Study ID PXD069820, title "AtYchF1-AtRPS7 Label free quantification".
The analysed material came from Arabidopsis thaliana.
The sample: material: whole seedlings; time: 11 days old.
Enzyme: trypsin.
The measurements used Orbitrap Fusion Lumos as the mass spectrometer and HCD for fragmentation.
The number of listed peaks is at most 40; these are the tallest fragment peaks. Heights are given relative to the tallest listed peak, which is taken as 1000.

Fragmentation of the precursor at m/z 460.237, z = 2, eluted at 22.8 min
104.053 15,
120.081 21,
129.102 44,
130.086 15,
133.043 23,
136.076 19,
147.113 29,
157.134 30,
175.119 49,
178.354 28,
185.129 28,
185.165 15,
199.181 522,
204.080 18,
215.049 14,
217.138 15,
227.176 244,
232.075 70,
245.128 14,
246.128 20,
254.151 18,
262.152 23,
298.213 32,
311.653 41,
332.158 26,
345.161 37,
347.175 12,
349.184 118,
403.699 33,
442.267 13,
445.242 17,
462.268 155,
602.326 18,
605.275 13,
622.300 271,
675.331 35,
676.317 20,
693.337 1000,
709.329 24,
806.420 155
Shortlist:
  LPSFDQGR (confidence 0.75)
Peak annotations:
ion	m/z
imm(F)	120.08
y1	175.12
y5^2+	311.65
y7^2+	403.70
b4	445.24
y5-NH3	605.28
y5	622.30
y6	709.33